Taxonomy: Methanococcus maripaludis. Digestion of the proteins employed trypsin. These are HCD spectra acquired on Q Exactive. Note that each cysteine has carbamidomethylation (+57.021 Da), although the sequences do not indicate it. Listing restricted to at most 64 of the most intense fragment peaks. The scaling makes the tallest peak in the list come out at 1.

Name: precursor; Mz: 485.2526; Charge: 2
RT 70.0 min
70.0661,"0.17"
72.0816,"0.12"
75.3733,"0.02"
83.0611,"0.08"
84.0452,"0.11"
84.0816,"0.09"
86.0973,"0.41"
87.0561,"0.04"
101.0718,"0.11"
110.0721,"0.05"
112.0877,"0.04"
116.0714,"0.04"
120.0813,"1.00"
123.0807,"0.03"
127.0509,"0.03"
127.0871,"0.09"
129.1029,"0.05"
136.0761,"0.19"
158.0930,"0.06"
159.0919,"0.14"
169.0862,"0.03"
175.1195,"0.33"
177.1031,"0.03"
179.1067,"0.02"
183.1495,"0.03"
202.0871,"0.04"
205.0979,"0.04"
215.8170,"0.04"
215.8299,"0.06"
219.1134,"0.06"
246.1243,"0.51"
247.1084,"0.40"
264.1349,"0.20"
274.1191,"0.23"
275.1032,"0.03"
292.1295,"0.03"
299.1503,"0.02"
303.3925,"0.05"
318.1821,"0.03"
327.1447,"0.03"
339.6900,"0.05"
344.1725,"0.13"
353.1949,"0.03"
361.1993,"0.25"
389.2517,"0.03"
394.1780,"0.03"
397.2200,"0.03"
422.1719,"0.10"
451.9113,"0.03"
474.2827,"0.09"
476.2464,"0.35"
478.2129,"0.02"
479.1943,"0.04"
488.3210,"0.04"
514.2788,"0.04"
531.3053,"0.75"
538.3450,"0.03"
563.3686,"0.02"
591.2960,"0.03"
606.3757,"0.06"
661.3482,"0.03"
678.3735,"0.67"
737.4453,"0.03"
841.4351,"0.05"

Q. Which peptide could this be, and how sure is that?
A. QYFGLWR (confidence 0.99)

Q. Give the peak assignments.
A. y_1 = 175.1195, y_2 = 361.1993, y_3 = 474.2827, y_4 = 531.3053, y_5 = 678.3735, y_5++ = 339.6900, y_6 = 841.4351, b_2 = 292.1295, y_1-NH3 = 158.0930, y_2-NH3 = 344.1725, y_4-NH3 = 514.2788, y_5-NH3 = 661.3482, b_2-H2O = 274.1191, b_2-NH3 = 275.1032, b_3-NH3 = 422.1719, b_4-H2O = 478.2129, b_4-NH3 = 479.1943, b_5-H2O = 591.2960, a_1 = 101.0718, a_2 = 264.1349, precursor-H2O++ = 476.2464, internal FG-CO = 177.1031, internal FG = 205.0979, internal FGL = 318.1821, Q-NH3 immonium = 84.0452, L/I immonium = 86.0973, R-NH3 immonium = 112.0877, F immonium = 120.0813, Y immonium = 136.0761, W immonium = 159.0919

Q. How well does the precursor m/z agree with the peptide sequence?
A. Error +3.9 ppm vs. calculated m/z 485.2507.

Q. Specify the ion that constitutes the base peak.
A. Peak m/z 120.0813 -> F immonium: the immonium ion of phenylalanine.

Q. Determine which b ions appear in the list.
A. b2.

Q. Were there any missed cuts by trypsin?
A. No.